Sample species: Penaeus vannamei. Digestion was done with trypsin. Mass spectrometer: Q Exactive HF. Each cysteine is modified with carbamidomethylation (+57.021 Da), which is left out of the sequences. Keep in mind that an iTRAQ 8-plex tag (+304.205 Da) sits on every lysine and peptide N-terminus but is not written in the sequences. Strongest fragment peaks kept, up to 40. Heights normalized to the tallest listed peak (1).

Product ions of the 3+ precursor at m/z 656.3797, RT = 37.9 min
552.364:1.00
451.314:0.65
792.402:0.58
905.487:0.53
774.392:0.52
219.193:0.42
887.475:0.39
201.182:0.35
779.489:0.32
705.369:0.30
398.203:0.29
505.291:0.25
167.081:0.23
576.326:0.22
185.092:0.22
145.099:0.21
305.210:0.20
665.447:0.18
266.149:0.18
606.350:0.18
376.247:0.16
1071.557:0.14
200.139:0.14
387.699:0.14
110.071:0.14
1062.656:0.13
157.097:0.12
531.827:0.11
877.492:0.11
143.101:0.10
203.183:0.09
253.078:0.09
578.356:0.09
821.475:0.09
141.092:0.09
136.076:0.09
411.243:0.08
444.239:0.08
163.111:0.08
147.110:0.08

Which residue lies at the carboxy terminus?
It is lysine (K).

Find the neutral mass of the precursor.
The m/z less the proton mass (1.00728), all multiplied by 3, is 1966.117 Da.

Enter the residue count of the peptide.
Number of residues: 13.

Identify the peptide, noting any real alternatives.
AEAESLPSVNITK [high]

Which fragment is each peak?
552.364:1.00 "y2"
451.314:0.65 "y1"
792.402:0.58 "b5"
905.487:0.53 "b6"
774.392:0.52 "b5-H2O"
219.193:0.42 "n/a"
887.475:0.39 "b6-H2O"
201.182:0.35 "n/a"
779.489:0.32 "y4"
705.369:0.30 "b4"
398.203:0.29 "PSVN internal"
505.291:0.25 "b2"
167.081:0.23 "PS-H2O internal"
576.326:0.22 "b3"
185.092:0.22 "PS internal"
145.099:0.21 "n/a"
305.210:0.20 "cleaved tag"
665.447:0.18 "y3"
266.149:0.18 "n/a"
606.350:0.18 "n/a"
376.247:0.16 "b1"
1071.557:0.14 "b8-H2O"
200.139:0.14 "n/a"
387.699:0.14 "n/a"
110.071:0.14 "n/a"
1062.656:0.13 "n/a"
157.097:0.12 "PS-CO internal"
531.827:0.11 "y7++"
877.492:0.11 "a6"
143.101:0.10 "n/a"
203.183:0.09 "n/a"
253.078:0.09 "n/a"
578.356:0.09 "n/a"
821.475:0.09 "n/a"
141.092:0.09 "n/a"
136.076:0.09 "n/a"
411.243:0.08 "n/a"
444.239:0.08 "n/a"
163.111:0.08 "n/a"
147.110:0.08 "n/a"

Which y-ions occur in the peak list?
y1, y2, y3, y4 and y7.

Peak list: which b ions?
b1, b2, b3, b4, b5 and b6.

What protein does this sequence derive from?
Putative bifunctional 3 (C7M84_024579, A0A423U0M4), residues 275 to 287.

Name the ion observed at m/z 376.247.
You are looking at b1 at m/z 376.247, which corresponds to the first residue (A), charge 1+.